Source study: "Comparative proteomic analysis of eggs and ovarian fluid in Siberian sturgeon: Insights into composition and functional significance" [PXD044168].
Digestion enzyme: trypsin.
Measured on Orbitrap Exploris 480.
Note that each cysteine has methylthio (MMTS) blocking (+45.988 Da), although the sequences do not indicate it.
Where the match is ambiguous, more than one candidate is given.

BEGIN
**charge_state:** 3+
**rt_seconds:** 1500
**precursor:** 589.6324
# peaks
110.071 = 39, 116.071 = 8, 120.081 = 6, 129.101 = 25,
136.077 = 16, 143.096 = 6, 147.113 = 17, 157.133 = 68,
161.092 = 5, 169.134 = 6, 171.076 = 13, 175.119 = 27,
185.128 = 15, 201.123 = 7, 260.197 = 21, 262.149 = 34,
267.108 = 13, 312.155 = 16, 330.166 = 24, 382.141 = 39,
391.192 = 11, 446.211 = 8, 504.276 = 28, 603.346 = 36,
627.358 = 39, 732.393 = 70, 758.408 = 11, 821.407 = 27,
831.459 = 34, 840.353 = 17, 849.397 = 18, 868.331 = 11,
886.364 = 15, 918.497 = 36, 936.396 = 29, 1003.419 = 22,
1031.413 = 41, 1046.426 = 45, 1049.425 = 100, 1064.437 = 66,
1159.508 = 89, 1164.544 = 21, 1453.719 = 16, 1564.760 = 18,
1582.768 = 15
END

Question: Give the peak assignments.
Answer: y1 = 175.119 | y2 = 262.149 | y3 = 391.192 | y4 = 504.276 | y5 = 603.346 | y6 = 732.393 | y7 = 831.459 | y8 = 918.497 | y12 = 1453.719 | y13 = 1582.768 | b2 = 185.128 | b7 = 849.397 | b10 = 1164.544 | y13-H2O = 1564.760 | a2 = 157.133 | a7 = 821.407 | int IES-H2O = 312.155 | int IES = 330.166 | H immonium = 110.071 | F immonium = 120.081

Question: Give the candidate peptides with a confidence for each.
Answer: AIEHFNHSVEVIESR 99%